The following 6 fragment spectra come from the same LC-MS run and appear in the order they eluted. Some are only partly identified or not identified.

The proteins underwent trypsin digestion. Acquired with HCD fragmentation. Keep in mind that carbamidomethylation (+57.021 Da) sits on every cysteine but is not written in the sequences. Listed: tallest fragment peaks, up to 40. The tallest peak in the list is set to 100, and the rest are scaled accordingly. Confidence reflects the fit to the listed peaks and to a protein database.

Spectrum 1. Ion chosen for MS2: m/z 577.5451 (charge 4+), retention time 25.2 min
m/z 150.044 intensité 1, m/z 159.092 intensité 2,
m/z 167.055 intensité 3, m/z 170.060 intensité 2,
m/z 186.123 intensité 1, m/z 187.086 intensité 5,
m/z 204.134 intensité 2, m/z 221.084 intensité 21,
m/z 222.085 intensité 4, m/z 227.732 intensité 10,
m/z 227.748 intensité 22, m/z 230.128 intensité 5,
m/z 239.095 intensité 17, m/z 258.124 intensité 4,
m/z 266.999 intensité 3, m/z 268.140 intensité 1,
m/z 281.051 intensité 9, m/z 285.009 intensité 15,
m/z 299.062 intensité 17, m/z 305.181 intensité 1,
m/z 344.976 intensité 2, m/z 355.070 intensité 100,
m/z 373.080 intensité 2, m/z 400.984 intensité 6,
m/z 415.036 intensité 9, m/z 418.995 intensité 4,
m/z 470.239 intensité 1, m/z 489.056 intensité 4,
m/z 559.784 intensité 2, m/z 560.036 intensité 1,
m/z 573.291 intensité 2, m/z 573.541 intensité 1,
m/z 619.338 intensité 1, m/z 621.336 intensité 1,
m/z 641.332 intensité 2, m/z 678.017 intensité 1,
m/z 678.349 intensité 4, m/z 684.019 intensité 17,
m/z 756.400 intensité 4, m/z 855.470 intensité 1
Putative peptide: AWQRPQGQDTGVQVHNSLTGK
Conf.: 0.90
Elemental formula: C98H155N33O32
Monoisotopic mass: 2306.1516 Da
Measured neutral mass: 2306.151 Da
What each peak is: 684.019 y19(3+), 230.128 a2, 258.124 b2, 756.400 y7, 678.349 y13(2+), 159.092 imm(W), 641.332 y18(3+), 204.134 y2, 559.784 y20(4+), 573.291 parent-17(4+), 573.541 parent-17(4+)+i, 560.036 y20(4+)+i, 855.470 y8, 619.338 y6, 186.123 y2-18, 305.181 y3

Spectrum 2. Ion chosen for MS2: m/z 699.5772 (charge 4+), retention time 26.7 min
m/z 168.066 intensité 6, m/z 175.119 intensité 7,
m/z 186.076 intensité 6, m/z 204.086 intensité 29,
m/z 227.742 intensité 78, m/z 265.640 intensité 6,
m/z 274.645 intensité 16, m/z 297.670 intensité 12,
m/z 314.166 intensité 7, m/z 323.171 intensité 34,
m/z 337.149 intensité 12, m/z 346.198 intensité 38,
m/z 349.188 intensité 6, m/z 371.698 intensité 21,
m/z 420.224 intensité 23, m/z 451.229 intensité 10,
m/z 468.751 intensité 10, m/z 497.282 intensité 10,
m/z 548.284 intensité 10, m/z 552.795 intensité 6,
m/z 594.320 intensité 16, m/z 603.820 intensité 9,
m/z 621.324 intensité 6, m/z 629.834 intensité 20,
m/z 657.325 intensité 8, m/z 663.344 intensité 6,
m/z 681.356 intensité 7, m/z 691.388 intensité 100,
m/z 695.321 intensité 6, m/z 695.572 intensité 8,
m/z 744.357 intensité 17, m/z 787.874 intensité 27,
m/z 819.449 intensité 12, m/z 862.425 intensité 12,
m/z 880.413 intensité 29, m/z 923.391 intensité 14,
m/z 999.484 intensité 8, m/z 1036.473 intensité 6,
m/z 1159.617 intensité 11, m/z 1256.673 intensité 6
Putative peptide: SSPHSTYYIGQSSSGGSIHSTLEQER
Conf.: 0.90
Elemental formula: C117H179N35O45
Monoisotopic mass: 2794.2794 Da
Measured neutral mass: 2794.280 Da
What each peak is: 880.413 y17(2+), 787.874 y15(2+), 744.357 y14(2+), 923.391 b8, 862.425 y7, 695.572 parent-17(4+)+i, 999.484 y8, 657.325 y12(2+), 175.119 y1, 695.321 parent-17(4+), 1036.473 b9
Probably mixed in: QPQPPPPPPPATAQPPPGAPR, 3+, precursor 699.04. Ions: 451.229 b4, 497.282 y5, 548.284 b5, 691.388 y7, 819.449 y8, 1159.617 y12, 1256.673 y13

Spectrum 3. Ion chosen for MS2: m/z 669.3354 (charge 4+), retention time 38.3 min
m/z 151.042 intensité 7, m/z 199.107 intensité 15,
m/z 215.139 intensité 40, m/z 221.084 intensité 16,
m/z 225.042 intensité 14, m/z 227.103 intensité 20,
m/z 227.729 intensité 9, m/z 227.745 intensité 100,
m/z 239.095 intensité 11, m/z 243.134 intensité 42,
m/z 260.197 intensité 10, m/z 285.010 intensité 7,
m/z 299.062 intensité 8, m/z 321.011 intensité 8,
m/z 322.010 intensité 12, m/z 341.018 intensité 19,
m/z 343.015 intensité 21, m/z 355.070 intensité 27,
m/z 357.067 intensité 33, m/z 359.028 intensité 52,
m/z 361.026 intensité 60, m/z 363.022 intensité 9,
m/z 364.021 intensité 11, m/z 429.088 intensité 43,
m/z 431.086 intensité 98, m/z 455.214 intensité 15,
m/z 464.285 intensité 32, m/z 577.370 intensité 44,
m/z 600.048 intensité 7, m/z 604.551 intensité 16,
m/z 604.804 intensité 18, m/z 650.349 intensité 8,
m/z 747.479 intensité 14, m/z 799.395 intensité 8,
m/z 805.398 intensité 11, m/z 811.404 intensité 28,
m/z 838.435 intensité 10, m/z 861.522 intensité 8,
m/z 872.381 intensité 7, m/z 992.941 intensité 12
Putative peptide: IEPELDGSSAVTSHDSSTNGLIGFIK
Conf.: 0.90
Elemental formula: C115H184N30O43
Monoisotopic mass: 2673.3134 Da
Measured neutral mass: 2673.312 Da
What each peak is: 577.370 y5, 243.134 b2, 215.139 a2, 464.285 y4, 811.404 y24(3+), 455.214 PELD internal, 747.479 y7, 992.941 b20(2+), 260.197 y2, 838.435 y16(2+), 861.522 y8

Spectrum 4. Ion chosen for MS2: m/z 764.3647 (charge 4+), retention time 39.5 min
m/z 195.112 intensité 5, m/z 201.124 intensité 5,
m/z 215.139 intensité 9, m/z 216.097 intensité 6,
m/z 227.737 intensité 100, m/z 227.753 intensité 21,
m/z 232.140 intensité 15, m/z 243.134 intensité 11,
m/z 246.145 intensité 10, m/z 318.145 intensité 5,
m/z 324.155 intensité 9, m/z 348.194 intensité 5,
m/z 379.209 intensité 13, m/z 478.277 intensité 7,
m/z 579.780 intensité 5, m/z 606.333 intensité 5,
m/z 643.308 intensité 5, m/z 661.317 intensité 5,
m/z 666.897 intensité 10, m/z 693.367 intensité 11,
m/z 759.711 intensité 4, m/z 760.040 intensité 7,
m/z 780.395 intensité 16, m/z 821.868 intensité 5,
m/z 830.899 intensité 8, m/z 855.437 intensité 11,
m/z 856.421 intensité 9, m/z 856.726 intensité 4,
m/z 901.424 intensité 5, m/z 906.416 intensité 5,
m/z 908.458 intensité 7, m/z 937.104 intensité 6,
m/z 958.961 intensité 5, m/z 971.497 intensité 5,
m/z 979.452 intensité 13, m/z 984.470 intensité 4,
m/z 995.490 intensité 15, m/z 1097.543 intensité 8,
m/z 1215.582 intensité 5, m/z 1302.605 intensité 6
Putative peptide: IEPFSSPPELPDVMKPQDSGGSANEQAVQ
Conf.: 0.60
Alternative assignments: anything else (0.40)
Measured neutral mass: 3053.430 Da
What each peak is: 995.490 b18-18(2+), 979.452 y19(2+), 855.437 b8, 243.134 b2, 246.145 y2, 324.155 PPE internal, 215.139 a2, 1097.543 b10, 216.097 GSA internal, 661.317 b6, 643.308 b6-18, 984.470 b9

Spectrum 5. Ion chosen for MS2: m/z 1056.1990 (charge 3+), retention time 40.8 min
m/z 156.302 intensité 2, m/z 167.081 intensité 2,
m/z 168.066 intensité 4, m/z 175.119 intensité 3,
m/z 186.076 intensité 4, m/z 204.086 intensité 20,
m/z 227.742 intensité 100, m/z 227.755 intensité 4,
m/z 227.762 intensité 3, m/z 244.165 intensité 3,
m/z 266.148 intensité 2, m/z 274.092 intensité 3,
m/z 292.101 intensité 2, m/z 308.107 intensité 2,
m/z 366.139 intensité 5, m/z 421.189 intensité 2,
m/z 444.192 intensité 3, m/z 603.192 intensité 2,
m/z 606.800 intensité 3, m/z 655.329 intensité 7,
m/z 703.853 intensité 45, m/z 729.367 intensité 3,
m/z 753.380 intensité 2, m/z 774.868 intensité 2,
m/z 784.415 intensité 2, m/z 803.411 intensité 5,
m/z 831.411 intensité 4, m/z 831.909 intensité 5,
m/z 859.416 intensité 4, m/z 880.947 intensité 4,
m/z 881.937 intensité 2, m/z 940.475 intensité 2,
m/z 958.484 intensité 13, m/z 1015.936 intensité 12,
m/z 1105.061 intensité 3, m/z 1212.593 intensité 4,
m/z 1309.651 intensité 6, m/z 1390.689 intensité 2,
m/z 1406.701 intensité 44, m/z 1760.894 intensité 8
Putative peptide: VLGGSSSEAAVPSVCFLVPPPNQEAQEAVAR
Conf.: 0.60
Alternative assignments: anything else (0.40)
Measured neutral mass: 3165.575 Da
What each peak is: 703.853 y13(2+), 1406.701 y13, 958.484 b11, 1760.894 b18, 655.329 y12(2+), 1309.651 y12, 1212.593 y11, 859.416 b10, 1105.061 y20(2+), 444.192 PSVC internal, 606.800 y11(2+), 175.119 y1, 940.475 b11-18, 753.380 y14(2+), 308.107 CF internal, 421.189 CFL internal

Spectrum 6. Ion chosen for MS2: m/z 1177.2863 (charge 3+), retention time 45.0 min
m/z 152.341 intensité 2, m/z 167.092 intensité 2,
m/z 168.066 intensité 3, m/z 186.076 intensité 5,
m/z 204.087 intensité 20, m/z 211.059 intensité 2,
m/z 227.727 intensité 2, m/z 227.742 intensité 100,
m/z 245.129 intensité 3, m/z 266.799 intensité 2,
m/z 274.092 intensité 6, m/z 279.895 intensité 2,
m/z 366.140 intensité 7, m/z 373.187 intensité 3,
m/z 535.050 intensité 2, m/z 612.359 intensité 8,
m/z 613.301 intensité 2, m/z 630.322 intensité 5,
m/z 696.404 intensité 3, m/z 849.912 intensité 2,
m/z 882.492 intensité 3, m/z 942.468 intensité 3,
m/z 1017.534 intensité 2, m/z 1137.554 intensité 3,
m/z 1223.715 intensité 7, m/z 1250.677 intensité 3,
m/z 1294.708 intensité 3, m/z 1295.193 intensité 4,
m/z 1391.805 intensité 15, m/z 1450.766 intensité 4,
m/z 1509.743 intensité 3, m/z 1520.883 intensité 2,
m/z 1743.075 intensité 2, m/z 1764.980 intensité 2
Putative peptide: ASNPFLPSGAPATGPSVTNPFQPAPPATLTLNQLR
Conf.: 0.60
Alternative assignments: anything else (0.40)
Measured neutral mass: 3528.837 Da
What each peak is: 1391.805 y13, 612.359 y11(2+), 1223.715 y11, 630.322 b6, 1450.766 y29(2+), 942.468 b10, 882.492 y16(2+), 696.404 y13(2+), 373.187 PFQ internal, 613.301 b6-17